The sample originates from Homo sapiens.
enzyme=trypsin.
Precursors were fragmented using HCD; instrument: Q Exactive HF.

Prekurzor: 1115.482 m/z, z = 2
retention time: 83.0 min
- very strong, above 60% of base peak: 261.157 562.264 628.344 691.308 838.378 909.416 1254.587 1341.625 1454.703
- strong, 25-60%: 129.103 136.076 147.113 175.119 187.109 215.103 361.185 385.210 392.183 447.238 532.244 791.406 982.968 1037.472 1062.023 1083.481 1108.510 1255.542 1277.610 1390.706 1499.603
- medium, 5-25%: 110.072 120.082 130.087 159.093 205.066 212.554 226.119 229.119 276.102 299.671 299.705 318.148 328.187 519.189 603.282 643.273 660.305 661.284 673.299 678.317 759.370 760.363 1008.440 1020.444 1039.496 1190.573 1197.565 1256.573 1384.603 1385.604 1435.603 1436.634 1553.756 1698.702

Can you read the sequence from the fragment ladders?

The uncharged mass of the precursor at m/z 1115.482 (2+) is 2228.949 Da.

Beginning at water plus a proton (19.018), read the y ions from the C-terminus:
y1 147.113: +128.095 = K
y2 261.157: +114.044 = N
y3 447.238: +186.081 = W
y4 562.264: +115.026 = D
y5 691.308: +129.044 = E
y6 838.378: +147.070 = F
y7 909.416: +71.038 = A
y8 1037.472: +128.056 = Q
y9 1108.510: +71.038 = A
y10 1255.542: +147.032 = M(+15.99)
y11 1384.603: +129.061 = E
The gap from the last y ion to the whole peptide (MH+) is 845.35, which corresponds to a stretch of undetermined residues

Beginning at a proton (1.007), read the b ions from the N-terminus:
b2 215.103: +214.096 = a gap that fits D + V (order open)
b3 328.187: +113.084 = L/I
b4 385.210: +57.023 = G
b5 532.244: +147.034 = M(+15.99)
b6 603.282: +71.038 = A

From b 603.282, y 1384.603 and the neutral mass: 243.08 = a gap that fits D + Q, or E + N (order open)

Combined: (214.096 Da)LGM(+15.99)A(243.08 Da)EM(+15.99)AQAFEDWNK. These steps give only the mass of each gap. Mass does not tell L from I, so L stands for either.

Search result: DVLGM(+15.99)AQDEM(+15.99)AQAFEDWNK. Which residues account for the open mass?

The gap of 214.096 is DV, calculated 214.095.
The gap of 243.08 is QD, calculated 243.086.
Whole peptide: calculated 2228.935 Da, measured 2228.949.

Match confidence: 99%
Peak identities: 147.113 -> y1 | 261.157 -> y2 | 447.238 -> y3 | 562.264 -> y4 | 691.308 -> y5 | 838.378 -> y6 | 909.416 -> y7 | 1037.472 -> y8 | 1108.510 -> y9 | 1255.542 -> y10 | 1384.603 -> y11 | 1499.603 -> y12 | 1698.702 -> y14 | 1008.440 -> y17(2+) | 215.103 -> b2 | 328.187 -> b3 | 385.210 -> b4 | 532.244 -> b5 | 603.282 -> b6 | 129.103 -> y1-18 | 130.087 -> y1-17 | 673.299 -> y5-18 | 1020.444 -> y8-17 | 187.109 -> a2 | 1083.481 -> precursor-64(2+) | 205.066 -> int(GM(+15.99)) | 276.102 -> int(GM(+15.99)A) | 318.148 -> int(LGM(+15.99)) | 120.082 -> imm. F | 159.093 -> imm. W | 1385.604 -> y11 M+1
Further peaks fit a co-eluting peptide: DLYANTVLSGGTTM(+15.99)YPGIADR [z=2] - 175.119 -> y1 | 229.119 -> b2 | 361.185 -> y3 | 392.183 -> b3 | 628.344 -> y6 | 791.406 -> y7 | 1039.496 -> y9 | 1197.565 -> y11 | 1254.587 -> y12 | 1454.703 -> y14